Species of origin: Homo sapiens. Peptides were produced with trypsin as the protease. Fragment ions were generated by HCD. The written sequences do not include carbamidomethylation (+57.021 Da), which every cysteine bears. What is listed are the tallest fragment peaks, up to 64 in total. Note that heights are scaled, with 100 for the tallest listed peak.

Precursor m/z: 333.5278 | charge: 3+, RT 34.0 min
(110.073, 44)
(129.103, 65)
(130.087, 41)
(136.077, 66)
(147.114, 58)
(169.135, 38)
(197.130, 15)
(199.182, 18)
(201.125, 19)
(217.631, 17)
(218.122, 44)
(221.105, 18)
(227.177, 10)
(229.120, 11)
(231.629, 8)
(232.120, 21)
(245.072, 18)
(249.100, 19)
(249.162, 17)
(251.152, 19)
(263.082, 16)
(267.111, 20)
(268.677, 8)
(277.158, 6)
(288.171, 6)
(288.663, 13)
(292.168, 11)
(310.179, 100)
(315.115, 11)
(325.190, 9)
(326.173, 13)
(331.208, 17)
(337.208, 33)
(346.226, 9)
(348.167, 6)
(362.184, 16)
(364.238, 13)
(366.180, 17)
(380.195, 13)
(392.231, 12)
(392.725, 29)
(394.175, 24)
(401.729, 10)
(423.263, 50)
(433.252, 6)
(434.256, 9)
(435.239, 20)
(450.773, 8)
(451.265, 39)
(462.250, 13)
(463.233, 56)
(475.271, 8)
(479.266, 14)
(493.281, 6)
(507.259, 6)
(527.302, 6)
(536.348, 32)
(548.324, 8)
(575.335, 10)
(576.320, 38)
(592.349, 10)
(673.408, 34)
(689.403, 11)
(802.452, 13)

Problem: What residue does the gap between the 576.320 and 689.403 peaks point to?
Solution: Peak-to-peak difference 113.083; matches leucine or isoleucine (L/I), residue mass 113.084.

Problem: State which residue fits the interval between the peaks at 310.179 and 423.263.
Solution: They sit 113.084 apart, and that matches leucine or isoleucine (L/I) (residue mass 113.084).

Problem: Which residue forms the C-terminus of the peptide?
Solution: Lysine, written K.

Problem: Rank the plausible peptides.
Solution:
* PVQ[Deamidated]HLIYK 99%

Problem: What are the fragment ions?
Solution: 310.179: y2; 136.077: immonium Y; 129.103: y1-H2O; 147.114: y1; 463.233: b4; 423.263: y3; 110.073: immonium H; 130.087: y1-NH3; 451.265: y7²⁺; 169.135: a2; 576.320: b5; 673.408: y5; 337.208: y5²⁺; 536.348: y4; 232.120: b4²⁺; 267.111: internal-Q[Deamidated]H; 435.239: a4; 251.152: internal-HL; 201.125: internal-VQ[Deamidated]-CO; 199.182: internal-LI-CO; 366.180: internal-VQ[Deamidated]H; 249.162: internal-IY-CO; 197.130: b2; 479.266: internal-VQ[Deamidated]HL; 288.663: b5²⁺; 380.195: internal-Q[Deamidated]HL; 364.238: internal-HLI; 802.452: y6; 326.173: b3; 689.403: b6; 292.168: y2-H2O; 229.120: internal-VQ[Deamidated]; 401.729: y6²⁺; 227.177: internal-LI; 268.677: y4²⁺; 548.324: a5; 527.302: internal-HLIY; 277.158: internal-IY; 493.281: internal-Q[Deamidated]HLI

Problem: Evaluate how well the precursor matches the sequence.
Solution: The expected m/z is 333.5272, making the error +1.9 ppm.

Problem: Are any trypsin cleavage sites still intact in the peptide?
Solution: None were missed.

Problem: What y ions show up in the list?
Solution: y1, y2, y3, y4, y5, y6 and y7.